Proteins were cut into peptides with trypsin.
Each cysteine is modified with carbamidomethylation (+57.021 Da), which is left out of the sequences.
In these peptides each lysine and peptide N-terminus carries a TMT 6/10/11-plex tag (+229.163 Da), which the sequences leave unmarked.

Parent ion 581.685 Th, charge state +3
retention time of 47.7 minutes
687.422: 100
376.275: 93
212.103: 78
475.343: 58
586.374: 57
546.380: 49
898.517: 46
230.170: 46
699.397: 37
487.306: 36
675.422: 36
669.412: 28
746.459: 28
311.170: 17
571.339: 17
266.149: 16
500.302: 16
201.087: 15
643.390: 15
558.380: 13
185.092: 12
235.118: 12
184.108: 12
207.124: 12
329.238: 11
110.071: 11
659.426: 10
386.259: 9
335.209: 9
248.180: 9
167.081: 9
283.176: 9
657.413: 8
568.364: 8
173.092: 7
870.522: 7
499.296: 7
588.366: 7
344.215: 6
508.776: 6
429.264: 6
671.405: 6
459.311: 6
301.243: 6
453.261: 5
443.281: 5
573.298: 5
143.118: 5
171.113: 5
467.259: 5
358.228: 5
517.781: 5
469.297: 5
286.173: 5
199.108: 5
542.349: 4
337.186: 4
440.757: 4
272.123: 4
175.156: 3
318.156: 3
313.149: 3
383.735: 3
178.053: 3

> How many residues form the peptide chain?
The peptide is 13 residues long.

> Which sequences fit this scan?
VGTVTPNVAEAVK
Probability correct: 99%
Close rivals: none found

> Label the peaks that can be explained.
376.28 y1; 475.34 y2; 546.38 y3; 675.42 y4; 746.46 y5; 329.24 b1; 386.26 b2; 487.31 b3; 586.37 b4; 687.42 b5; 898.52 b7; 657.41 y4-H2O; 699.40 y12-NH3++; 469.30 b3-H2O; 568.36 b4-H2O; 669.41 b5-H2O; 301.24 a1; 459.31 a3; 558.38 a4; 659.43 a5; 870.52 a7; 143.12 VA-CO internal; 171.11 VA internal; 173.09 AE-CO internal; 184.11 PN-CO internal; 199.11 TP internal; 201.09 AE internal; 212.10 PN internal; 272.12 AEA internal; 311.17 PNV internal; 313.15 TPN internal; 230.17 intact tag

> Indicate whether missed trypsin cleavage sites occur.
It has none.

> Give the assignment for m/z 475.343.
m/z 475.343 = y2; the last 2 residues (VK), charge 1+.

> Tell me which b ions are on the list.
b1, b2, b3, b4, b5 and b7.

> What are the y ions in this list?
y1, y2, y3, y4 and y5.